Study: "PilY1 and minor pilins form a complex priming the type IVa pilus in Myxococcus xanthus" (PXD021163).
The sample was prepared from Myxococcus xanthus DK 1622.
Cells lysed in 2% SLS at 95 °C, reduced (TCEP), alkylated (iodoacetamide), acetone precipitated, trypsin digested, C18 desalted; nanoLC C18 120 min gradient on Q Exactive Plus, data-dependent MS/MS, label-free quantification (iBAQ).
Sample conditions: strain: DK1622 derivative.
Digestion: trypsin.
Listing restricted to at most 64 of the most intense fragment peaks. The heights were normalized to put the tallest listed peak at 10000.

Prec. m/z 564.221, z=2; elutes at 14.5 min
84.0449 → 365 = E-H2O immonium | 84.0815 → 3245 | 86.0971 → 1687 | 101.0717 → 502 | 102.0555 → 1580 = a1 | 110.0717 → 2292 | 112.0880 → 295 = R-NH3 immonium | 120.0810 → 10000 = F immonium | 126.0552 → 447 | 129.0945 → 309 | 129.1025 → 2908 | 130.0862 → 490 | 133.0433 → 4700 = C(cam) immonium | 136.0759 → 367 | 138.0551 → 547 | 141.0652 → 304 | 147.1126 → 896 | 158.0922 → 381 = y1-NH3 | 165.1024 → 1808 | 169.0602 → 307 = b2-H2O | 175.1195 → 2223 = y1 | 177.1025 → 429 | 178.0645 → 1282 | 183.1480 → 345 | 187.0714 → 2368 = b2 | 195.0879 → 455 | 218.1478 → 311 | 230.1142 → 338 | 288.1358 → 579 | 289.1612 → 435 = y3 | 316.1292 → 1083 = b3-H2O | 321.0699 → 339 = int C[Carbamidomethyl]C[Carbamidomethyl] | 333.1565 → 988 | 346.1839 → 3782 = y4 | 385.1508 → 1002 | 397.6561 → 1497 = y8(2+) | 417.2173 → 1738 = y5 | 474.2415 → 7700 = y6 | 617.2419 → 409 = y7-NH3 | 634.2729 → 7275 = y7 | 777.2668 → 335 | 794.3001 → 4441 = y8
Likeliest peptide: EGFC[Carbamidomethyl]C[Carbamidomethyl]GAGGGR (confidence 99%)
Elemental formula: C43H66N16O16S2 | Monoisotopic mass: 1126.4284 Da | Organism: Myxococcus xanthus | Measured neutral mass: 1126.427 Da | Stretches of unproven order: E1-G2